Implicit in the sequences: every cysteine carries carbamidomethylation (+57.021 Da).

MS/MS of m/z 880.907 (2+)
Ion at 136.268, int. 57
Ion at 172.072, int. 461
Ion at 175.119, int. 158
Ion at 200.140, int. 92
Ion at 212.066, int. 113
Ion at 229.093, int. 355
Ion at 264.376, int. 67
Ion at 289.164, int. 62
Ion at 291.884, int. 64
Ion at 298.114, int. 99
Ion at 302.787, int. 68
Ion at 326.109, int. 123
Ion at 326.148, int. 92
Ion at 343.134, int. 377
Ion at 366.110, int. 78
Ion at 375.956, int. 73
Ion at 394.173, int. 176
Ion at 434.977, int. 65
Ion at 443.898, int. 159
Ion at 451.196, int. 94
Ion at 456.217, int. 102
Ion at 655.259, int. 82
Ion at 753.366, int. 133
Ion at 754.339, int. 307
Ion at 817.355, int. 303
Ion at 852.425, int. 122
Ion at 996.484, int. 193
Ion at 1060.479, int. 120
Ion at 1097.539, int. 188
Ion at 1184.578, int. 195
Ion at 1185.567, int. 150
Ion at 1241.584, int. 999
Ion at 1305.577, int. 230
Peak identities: 172.072 = b_2+, 175.119 = y_1+, 212.066 = b_3-NH3+, 229.093 = b_3+, 289.164 = y_2+, 326.109 = b_4-NH3+, 343.134 = b_4+, 456.217 = b_5+, 753.366 = y_6-CH4SO+, 817.355 = y_6+, 852.425 = y_7-CH4SO+, 996.484 = y_9-CH4SO+, 1060.479 = y_9+, 1241.584 = y_12-CH4SO+, 1305.577 = y_12+
Suggested sequence: NGGNLGSTGSVAYM[Oxidation]FNR
Match confidence: 99%
Lower-ranked matches: n/a
Modified residues: oxidation on M14
Formula: C73H113N23O26S
Monoisotopic mass: 1759.7948 Da
Cleavages seen: 8 of 16
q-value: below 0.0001
Protein: Probable transcriptional regulatory protein FUT82_16160 (yebC, A0A0B7GXH5)
Neutral mass: 1759.799 Da
Residues the ladder does not order: N1-G2, G6-T8, G9-V11, A12-F15

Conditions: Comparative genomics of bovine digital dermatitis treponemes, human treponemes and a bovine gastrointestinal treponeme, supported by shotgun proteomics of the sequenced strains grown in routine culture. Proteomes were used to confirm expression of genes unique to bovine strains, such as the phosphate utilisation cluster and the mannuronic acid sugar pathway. Recorded for this sample: material: cell pellet. The peptides come from proteins digested with trypsin. Mass spectrometer used: Q Exactive.